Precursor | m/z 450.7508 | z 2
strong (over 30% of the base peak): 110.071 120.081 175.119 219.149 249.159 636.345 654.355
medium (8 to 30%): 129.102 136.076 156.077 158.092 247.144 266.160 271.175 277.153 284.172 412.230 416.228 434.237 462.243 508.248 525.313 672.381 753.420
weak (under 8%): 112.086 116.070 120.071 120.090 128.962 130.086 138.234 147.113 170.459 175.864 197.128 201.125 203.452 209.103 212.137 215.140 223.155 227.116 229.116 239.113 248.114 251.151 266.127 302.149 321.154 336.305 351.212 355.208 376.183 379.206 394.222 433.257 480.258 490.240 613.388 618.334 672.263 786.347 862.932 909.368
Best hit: FVEIGAHK (prob. 0.99)
PTMs: none; Elemental formula: C42H65N11O11; Explained intensity: 54%; Cleavages seen: 7 of 7; Measured neutral mass: 899.487 Da; Order not fixed by the main ion series: none
Peak assignments: 110.071 -> imm H, 120.081 -> imm F, 129.102 -> y1-H2O, 130.086 -> y1-NH3, 147.113 -> y1, 201.125 -> internal VE-CO, 209.103 -> internal AH, 219.149 -> a2, 229.116 -> internal VE, 247.144 -> b2, 266.160 -> y2-H2O, 284.172 -> y2, 355.208 -> y3, 376.183 -> b3, 379.206 -> internal IGAH, 394.222 -> y4-H2O, 412.230 -> y4, 525.313 -> y5, 636.345 -> y6-H2O, 654.355 -> y6, 753.420 -> y7

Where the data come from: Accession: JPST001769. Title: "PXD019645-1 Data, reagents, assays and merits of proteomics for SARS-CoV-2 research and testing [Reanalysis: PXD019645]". Protease for the digest: trypsin. Source instrument: Orbitrap Fusion Lumos.